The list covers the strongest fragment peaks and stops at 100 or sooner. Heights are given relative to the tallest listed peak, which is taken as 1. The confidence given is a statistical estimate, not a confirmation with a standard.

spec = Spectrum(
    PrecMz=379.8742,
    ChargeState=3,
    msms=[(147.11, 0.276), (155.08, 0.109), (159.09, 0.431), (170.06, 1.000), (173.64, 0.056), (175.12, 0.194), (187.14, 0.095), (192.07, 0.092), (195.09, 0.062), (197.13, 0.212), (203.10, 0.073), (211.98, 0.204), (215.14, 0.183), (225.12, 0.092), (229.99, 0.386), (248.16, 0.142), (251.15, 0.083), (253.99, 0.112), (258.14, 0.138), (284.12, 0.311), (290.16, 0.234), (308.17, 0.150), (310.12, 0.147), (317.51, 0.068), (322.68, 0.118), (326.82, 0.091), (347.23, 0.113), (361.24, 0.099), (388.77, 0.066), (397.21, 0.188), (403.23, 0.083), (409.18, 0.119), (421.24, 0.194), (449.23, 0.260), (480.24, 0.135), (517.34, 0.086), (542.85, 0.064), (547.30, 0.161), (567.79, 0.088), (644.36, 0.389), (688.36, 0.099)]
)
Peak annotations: 147.11: y(1); 248.16: y(2); 361.24: y(3); 547.30: y(5); 644.36: y(6); 322.68: y(6)++; 284.12: internal PGE; 308.17: internal GLH; 397.21: internal PGEL; 159.09: imm. W
Matches:
1. WGLHPGELTK: high, 98%
Modified residues: none; Chemical formula: C53H80N14O14; Calculated mass: 1136.5978 Da; Explained intensity: 31%; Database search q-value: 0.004; From protein: Retinoic acid-induced protein 1 (RAI1, Q7Z5J4); Protein's organism: Homo sapiens; Measured neutral mass: 1136.601 Da; Order taken from the database: W1-H4, G6-E7

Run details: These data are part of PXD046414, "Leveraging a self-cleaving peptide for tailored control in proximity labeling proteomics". Sample origin: Homo sapiens. Sample conditions: material: cells; extract: streptavidin pull-down of biotinylated proteins. The enzyme used for digestion was trypsin. Instrument: Q Exactive HF. Peaks come from MaxQuant's processed lists, in which most multiply charged fragments are given as 1+.